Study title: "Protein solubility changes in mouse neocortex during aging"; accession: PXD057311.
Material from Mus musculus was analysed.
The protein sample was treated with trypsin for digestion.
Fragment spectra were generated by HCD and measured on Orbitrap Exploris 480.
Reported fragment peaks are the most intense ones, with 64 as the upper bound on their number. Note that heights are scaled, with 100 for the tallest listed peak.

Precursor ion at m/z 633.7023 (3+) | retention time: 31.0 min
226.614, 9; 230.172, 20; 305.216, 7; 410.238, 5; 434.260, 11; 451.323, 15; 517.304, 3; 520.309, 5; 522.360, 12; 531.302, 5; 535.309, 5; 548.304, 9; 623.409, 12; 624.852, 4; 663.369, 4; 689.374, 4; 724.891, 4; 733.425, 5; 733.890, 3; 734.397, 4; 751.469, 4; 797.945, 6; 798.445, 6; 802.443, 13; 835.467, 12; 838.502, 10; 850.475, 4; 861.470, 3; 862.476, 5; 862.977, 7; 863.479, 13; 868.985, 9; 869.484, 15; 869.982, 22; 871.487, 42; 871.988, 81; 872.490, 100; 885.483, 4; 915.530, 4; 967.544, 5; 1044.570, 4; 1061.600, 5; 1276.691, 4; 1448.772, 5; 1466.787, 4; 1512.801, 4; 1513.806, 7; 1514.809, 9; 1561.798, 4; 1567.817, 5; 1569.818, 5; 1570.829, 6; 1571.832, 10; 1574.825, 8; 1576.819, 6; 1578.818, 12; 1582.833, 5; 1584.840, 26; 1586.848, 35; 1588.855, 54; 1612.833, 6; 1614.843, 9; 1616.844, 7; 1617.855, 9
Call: (+304.21)-ETQRIESQTAK(+304.21)
Confidence: confident
Modifications: a TMTpro tag on the N-terminus and a TMTpro tag on K11
Formula: C68[13C]14H141N19[15N]4O27
Calculated monoisotopic mass: 1898.0718 Da
Intensity explained: 19%
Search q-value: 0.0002
Protein: Ankyrin-2 (Ank2, Q8C8R3)
Protein positions: 2006-2016
Neutral mass: 1898.085 Da
Annotated peaks:
* 451.323 = y1
* 522.360 = y2
* 623.409 = y3
* 751.469 = y4
* 838.502 = y5
* 967.544 = y6
* 733.425 = y10++
* 434.260 = b1
* 535.309 = b2
* 663.369 = b3
* 410.238 = b4++
* 1061.600 = b6
* 531.302 = b6++
* 1276.691 = b8
* 689.374 = b9++
* 1448.772 = b10
* 724.891 = b10++
* 802.443 = b4-NH3
* 915.530 = b5-NH3
* 1044.570 = b6-NH3
* 305.216 = cleaved tag